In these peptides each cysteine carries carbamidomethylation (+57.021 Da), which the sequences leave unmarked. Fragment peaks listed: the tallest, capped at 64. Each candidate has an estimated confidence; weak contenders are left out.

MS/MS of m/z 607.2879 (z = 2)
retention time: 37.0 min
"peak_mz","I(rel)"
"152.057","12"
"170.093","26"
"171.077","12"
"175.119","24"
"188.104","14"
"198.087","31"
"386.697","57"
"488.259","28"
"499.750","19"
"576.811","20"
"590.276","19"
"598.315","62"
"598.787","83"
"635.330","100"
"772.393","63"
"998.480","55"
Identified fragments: 635.330 is y5 | 598.787 is precursor-NH3^2 | 772.393 is y6 | 386.697 is y6^2 | 998.480 is y8 | 198.087 is b2-H2O | 488.259 is y4 | 175.119 is y1 | 499.750 is y8^2 | 188.104 is a2
Candidate: QSPEHFANQR
Match confidence: 99%
Could also be: none in contention
Chemical formula: C51H76N18O17
Calculated mass: 1212.5636 Da
Matched intensity: 76%
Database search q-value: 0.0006
Protein: Oxidoreductase, short chain dehydrogenase/reductase family (SPO3638, Q5LMC6)
Protein positions: 199-208
Species: Ruegeria pomeroyi

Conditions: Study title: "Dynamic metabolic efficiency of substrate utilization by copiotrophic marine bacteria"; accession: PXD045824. Species listed for the study: Alteromonas macleodii and Ruegeria pomeroyi DSS-3. Conditions of this sample: strain: DSS-3; material: cells; medium: acetate. Proteolysis: trypsin. The mass spectrometer was Orbitrap Fusion.